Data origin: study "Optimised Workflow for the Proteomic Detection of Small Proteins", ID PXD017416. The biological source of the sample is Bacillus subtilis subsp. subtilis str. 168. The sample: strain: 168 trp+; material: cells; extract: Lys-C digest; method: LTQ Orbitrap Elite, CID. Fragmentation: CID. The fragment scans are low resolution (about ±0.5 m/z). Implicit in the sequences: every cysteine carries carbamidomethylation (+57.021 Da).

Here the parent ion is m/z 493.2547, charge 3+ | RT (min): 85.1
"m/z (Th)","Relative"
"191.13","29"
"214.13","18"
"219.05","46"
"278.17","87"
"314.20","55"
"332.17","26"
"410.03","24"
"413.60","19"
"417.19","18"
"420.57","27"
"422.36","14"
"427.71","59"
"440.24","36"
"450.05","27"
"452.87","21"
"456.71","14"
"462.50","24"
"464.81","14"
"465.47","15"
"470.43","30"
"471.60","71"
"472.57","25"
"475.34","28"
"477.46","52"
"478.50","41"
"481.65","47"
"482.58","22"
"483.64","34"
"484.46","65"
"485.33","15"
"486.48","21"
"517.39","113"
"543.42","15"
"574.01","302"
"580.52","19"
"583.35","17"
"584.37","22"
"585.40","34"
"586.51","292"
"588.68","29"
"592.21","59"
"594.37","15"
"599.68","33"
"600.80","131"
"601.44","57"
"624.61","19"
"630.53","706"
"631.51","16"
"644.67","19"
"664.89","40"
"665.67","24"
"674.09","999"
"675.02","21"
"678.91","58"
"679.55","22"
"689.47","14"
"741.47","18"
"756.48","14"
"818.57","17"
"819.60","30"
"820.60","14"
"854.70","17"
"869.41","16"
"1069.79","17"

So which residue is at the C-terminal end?
K, lysine.

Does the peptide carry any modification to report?
No, nothing to report.

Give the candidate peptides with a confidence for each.
- MSLLERLNQDMK - 99%

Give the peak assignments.
mz,ion
278.17,y2
452.87,y7^2
517.39,y8^2
574.01,y9^2
630.53,y10^2
674.09,y11^2
219.05,b2
332.17,b3
600.80,b10^2
314.20,b3-H2O
191.13,a2

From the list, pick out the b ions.
b2, b3 and b10.

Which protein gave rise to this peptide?
Uncharacterized protein YqeY (yqeY, P54464), residues 1 to 12.

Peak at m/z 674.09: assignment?
Peak m/z 674.09 -> y11^2: the last 11 residues (SLLERLNQDMK), charge 2+.

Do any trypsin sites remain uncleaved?
1 missed, following R6.